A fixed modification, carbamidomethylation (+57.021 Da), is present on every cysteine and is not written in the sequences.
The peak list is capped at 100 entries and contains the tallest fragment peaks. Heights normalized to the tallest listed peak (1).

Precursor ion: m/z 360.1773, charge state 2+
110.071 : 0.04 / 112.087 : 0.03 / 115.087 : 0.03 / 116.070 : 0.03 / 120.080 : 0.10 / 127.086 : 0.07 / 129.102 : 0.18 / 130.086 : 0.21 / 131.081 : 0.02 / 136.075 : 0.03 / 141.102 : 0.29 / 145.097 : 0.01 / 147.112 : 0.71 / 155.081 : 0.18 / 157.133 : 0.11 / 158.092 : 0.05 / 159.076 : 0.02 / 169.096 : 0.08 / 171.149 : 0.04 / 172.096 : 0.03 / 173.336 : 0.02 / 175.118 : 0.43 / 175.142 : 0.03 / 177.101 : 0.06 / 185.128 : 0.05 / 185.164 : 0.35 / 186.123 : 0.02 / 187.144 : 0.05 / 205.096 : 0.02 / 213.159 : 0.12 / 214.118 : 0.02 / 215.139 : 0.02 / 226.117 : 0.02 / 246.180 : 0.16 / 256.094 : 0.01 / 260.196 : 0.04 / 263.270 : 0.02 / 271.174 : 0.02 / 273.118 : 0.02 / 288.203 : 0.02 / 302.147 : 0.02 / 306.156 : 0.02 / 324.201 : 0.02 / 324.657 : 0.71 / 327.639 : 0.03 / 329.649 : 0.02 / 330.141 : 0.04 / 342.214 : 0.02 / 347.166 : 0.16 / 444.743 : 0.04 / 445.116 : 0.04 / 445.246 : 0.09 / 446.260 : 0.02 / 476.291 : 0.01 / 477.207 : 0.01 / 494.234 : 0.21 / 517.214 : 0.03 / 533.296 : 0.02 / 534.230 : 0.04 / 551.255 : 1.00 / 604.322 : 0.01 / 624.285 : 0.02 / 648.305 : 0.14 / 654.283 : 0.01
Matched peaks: y5 551.255 | y1 175.118 | a2 141.102 | y4 494.234 | b2 169.096 | y1-NH3 158.092 | y5-NH3 534.230 | imm R-NH3 112.087 | b3 226.117 | y4-NH3 477.207
ID: PAGM[+15.9949]TAR (0.80); APGM[+15.9949]TAR (0.15)
These differ by one swap of neighbours.
Measured neutral mass: 718.340 Da

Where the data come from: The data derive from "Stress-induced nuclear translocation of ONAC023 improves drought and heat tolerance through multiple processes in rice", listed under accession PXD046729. The biological source of the sample is Oryza sativa. Experimental condition: strain: Zhonghua 11 (japonica); material: seedlings; extract: anti-FLAG immunoprecipitation, in-gel trypsin digest. The peptides were measured on LTQ Orbitrap Velos.